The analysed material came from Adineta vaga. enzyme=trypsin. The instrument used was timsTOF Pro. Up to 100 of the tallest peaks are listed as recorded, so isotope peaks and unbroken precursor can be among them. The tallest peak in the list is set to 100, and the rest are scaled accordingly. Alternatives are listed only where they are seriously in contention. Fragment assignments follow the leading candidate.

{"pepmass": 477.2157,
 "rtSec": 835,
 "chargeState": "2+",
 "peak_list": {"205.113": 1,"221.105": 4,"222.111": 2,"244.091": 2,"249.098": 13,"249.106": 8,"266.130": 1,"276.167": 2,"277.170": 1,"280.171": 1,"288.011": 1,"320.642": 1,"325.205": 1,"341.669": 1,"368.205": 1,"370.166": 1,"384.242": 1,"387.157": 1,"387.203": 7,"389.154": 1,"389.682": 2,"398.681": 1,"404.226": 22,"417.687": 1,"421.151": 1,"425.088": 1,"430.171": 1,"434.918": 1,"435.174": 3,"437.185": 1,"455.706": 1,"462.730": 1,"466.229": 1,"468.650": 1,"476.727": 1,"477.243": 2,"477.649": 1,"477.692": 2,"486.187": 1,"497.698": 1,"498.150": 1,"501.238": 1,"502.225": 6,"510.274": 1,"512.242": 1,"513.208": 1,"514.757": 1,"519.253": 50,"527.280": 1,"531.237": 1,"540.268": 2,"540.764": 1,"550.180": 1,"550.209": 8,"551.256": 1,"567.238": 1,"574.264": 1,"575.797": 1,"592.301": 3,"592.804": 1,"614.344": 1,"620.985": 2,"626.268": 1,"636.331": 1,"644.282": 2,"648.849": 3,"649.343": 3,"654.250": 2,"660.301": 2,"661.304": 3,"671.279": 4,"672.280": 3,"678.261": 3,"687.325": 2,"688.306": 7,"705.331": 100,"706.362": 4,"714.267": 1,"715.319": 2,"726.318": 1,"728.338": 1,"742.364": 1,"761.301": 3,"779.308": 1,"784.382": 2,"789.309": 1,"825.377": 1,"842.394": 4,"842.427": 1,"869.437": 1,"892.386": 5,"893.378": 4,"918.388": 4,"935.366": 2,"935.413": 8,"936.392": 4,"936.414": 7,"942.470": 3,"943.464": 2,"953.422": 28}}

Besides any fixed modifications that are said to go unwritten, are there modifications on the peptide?
Yes. The peptide carries the following: cyclisation to pyroglutamate on the N-terminus.

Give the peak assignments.
a2	221.11
DQ internal	244.09
b2	249.10
y2	276.17
y3-NH3	387.20
y3	404.23
WDQ internal	430.17
b3	435.17
y4-H2O	501.24
y4-NH3	502.23
y4	519.25
b4	550.21
b5	678.26
y5-H2O	687.33
y5-NH3	688.31
y5	705.33
b6-H2O	761.30
b6	779.31
y6-NH3	825.38
y6	842.39
precursor	953.42

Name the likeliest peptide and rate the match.
[-17.0265]-QHWDQTR [0.99]

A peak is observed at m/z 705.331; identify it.
m/z 705.331, ion y5, the last 5 residues (WDQTR), charge 1+.

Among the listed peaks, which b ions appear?
b2, b3, b4, b5 and b6.

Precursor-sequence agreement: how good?
Theoretical m/z 477.2148; mass error +1.8 ppm.

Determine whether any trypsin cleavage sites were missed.
No missed sites.